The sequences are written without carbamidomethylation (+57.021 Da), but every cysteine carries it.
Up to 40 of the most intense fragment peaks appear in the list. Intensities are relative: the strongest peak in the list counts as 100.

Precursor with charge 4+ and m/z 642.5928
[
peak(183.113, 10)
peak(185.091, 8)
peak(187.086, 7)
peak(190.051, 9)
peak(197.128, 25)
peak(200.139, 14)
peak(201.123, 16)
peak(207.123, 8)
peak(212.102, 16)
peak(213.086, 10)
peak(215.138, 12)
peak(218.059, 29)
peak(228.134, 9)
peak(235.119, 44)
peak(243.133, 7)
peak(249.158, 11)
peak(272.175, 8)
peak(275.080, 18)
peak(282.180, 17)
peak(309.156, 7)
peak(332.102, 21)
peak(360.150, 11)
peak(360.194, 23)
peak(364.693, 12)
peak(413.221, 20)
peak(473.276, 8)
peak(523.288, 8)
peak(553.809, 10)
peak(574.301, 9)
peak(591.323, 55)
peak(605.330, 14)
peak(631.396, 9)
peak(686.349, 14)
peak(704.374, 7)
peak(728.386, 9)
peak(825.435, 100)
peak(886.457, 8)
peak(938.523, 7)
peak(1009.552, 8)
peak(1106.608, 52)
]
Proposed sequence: ESKPVYISIGCNLPAIPHPTFAR
Confidence in the match: strong, 90%
Elemental formula: C117H183N31O32S; Error: +2.1 ppm; Order not shown by the fragments: E1-L13, P19-R23
Peaks accounted for: 591.323 y5; 728.386 y6; 364.693 y6^2; 825.435 y7; 413.221 y7^2; 938.523 y8; 1009.552 y9; 1106.608 y10; 553.809 y10^2; 574.301 y5-NH3; 523.288 b5-H2O; 686.349 b6-H2O; 886.457 b8-H2O; 183.113 int. IS-H2O; 197.128 int. PV; 200.139 int. NL-CO; 201.123 int. IS; 207.123 int. PH-CO; 218.059 int. GC; 228.134 int. NL; 235.119 int. PH; 275.080 int. CN; 282.180 int. LPA; 332.102 int. GCN; 360.194 int. PVY; 473.276 int. PVYI

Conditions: Protein cleavage by trypsin. These are HCD spectra.